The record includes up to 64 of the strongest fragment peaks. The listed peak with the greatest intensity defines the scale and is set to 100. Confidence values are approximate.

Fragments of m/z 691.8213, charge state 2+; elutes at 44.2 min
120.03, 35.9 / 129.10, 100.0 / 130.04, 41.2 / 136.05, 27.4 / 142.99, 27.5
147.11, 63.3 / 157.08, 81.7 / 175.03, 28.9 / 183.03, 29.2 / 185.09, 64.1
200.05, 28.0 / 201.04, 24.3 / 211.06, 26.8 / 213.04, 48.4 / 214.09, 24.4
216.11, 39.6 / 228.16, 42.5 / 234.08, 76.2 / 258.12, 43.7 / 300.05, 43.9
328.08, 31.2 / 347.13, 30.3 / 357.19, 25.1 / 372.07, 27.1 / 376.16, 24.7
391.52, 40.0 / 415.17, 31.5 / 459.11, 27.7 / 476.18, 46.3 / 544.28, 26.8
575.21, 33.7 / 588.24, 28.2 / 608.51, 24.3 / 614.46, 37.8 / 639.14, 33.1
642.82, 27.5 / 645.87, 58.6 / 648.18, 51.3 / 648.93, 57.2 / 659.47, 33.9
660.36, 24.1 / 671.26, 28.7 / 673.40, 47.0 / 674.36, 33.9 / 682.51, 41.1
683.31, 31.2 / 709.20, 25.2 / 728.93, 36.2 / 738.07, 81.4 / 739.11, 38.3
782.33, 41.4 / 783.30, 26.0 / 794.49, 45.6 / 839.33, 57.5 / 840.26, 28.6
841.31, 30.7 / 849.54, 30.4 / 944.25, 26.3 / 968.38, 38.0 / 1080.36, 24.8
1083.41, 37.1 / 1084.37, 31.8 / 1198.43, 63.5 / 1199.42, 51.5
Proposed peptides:
* SPDDETYVEISK (almost certain)
Calculated mass: 1381.6249 Da | Mass error: +2.3 ppm | Matched intensity: 42% | Backbone bonds with an ion: 10 of 11 | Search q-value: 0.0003 | Protein match: Uncharacterized protein (A0A913WVZ9) | Position in protein: 107-118 | Neutral mass: 1381.628 Da | Order not fixed by the main ion series: T6-Y7
Assigned peaks: {"y1": 147.11, "y2": 234.08, "y3": 347.13, "y4": 476.18, "y5": 575.21, "y7": 839.33, "y8": 968.38, "y9": 1083.41, "y10": 1198.43, "y11²⁺": 648.18, "b2": 185.09, "b3": 300.05, "b4": 415.17, "b5": 544.28, "y1-H2O": 129.10, "y4-NH3": 459.11, "a2": 157.08, "p-H2O²⁺": 682.51, "imm Y": 136.05, "y7 13C": 840.26, "y9 13C": 1084.37, "y10 13C": 1199.42}

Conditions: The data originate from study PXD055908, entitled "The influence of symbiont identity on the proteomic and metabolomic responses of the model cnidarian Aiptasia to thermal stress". Species: Exaiptasia diaphana. Conditions of this sample: material: host tissue fraction (symbionts removed). Enzymatic digestion was performed using trypsin. Which instrument and fragmentation? Orbitrap Fusion Lumos and HCD. Fragment m/z values are accurate only to about 0.5.